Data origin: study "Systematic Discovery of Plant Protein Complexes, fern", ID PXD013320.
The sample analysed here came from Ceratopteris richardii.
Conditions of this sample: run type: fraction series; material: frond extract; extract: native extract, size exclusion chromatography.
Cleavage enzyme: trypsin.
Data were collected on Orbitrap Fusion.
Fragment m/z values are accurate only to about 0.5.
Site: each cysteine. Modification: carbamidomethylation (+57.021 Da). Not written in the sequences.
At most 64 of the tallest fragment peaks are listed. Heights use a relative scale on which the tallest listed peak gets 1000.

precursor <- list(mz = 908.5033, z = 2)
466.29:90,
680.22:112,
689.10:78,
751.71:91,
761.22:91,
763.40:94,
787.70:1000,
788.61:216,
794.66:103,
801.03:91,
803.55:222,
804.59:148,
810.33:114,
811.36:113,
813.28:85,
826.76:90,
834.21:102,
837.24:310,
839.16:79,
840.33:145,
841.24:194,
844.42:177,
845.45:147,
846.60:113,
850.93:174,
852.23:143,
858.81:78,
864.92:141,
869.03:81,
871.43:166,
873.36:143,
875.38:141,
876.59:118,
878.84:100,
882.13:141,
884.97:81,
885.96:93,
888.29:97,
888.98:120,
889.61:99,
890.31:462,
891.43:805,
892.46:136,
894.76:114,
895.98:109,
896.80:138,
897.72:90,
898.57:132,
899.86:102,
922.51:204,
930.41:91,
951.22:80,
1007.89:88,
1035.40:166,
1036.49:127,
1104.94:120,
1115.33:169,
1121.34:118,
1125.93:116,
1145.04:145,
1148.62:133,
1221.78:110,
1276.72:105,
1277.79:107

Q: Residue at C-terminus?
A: It is arginine (R).

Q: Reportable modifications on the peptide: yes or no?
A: No.

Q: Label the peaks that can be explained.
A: 466.29 -> y(4), 680.22 -> y(6) +TL, 922.51 -> y(8) +NQ, 1035.40 -> y(9) +I, 1148.62 -> y(10) +L, 1276.72 -> y(11) +Q, 787.70 -> y(14)^2+ +PSL, 763.40 -> b(7)-18, 1036.49 -> y(9) 13C

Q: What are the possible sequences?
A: EIPSLQLINQTLGYAR, probability 0.99

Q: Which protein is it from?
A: PCI domain-containing protein (KP509_37G039700, A0A8T2Q8F3), residues 245 to 260.

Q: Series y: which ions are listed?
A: y4, y6, y8, y9, y10, y11 and y14.

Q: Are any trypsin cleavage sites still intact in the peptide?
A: No missed sites.